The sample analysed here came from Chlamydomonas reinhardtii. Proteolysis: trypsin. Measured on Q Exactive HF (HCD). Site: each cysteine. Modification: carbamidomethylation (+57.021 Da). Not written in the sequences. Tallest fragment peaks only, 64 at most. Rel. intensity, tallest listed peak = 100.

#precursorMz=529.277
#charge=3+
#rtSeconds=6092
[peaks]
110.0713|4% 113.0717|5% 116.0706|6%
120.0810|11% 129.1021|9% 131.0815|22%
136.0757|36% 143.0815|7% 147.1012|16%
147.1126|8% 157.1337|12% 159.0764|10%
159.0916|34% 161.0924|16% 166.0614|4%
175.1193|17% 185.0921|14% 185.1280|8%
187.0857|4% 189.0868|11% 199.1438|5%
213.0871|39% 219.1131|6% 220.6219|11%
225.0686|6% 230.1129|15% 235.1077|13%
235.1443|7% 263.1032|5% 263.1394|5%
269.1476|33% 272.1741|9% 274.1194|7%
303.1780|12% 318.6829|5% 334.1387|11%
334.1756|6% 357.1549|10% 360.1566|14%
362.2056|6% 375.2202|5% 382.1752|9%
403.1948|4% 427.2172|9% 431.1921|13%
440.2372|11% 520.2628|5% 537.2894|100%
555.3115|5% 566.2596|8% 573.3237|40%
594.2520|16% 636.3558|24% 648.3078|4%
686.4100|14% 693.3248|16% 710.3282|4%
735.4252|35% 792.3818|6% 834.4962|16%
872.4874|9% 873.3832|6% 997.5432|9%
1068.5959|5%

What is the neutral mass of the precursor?
Neutral mass = 3 × (m/z − 1.00728) = 1584.809 Da.

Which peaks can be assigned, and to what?
175.1193: y1 +R, 303.1780: y3 +AG, 440.2372: y4 +H, 220.6219: y4^2, 537.2894: y5 +P, 269.1476: y5^2, 636.3558: y6 +V, 318.6829: y6^2, 735.4252: y7 +V, 834.4962: y8 +V, 1068.5959: y10 +AY, 159.0764: b2 +AS, 520.2628: y5-NH3, 131.0815: a2, 185.0921: internal-SP, 199.1438: internal-VV, 213.0871: internal-PD, 219.1131: internal-FA, 235.1077: internal-AY, 235.1443: internal-YV-CO, 263.1032: internal-DF, 263.1394: internal-YV, 334.1387: internal-DFA, 334.1756: internal-AYV, 360.1566: internal-PDF, 362.2056: internal-YVV, 382.1752: internal-FAY, 431.1921: internal-PDFA, 594.2520: internal-PDFAY, 693.3248: internal-PDFAYV, 110.0713: imm(H), 120.0810: imm(F), 136.0757: imm(Y)

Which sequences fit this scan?
ASPDFAYVVVPHAGR (almost certain)

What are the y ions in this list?
y1, y3, y4, y5, y6, y7, y8 and y10.